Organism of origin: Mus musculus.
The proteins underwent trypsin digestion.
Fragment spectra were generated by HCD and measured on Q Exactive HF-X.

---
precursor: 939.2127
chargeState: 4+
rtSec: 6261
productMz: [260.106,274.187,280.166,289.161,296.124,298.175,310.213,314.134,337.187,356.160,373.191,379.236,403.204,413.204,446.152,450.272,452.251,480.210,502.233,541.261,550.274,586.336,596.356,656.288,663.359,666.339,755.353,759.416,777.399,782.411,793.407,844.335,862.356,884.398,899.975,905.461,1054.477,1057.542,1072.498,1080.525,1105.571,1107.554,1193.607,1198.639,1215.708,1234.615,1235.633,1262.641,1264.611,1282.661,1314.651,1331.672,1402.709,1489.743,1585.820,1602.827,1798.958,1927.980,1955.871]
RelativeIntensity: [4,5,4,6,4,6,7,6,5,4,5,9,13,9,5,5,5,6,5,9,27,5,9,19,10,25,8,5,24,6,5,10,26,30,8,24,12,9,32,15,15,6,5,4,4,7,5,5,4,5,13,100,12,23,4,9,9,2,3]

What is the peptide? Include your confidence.
QMLESSGEPLPLSDQDVEPVLSAPESLQNLFNNR, 0.98

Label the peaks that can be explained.
260.106	b2
280.166	internal PLS-H2O
289.161	y2
296.124	internal PES-H2O
298.175	internal PLS
310.213	internal PVL
314.134	internal PES
356.160	b3-NH3
373.191	b3
403.204	y3
413.204	internal PLSD
446.152	internal SDQD
502.233	b4
541.261	internal PLSDQ
550.274	y4
656.288	internal PLSDQD
663.359	y5
666.339	y11²⁺
777.399	y6
793.407	y14-NH3²⁺
862.356	b8
899.975	y16²⁺
905.461	y7
1054.477	b10-H2O
1072.498	b10
1105.571	y9
1234.615	y10
1264.611	b12-H2O
1314.651	y11-NH3
1331.672	y11
1402.709	y12
1489.743	y13
1602.827	y14
1798.958	y16
1927.980	y17
1955.871	b18

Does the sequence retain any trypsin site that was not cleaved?
None present.

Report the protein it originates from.
Protein virilizer homolog (Virma, A2AIV2), residues 1481 to 1514.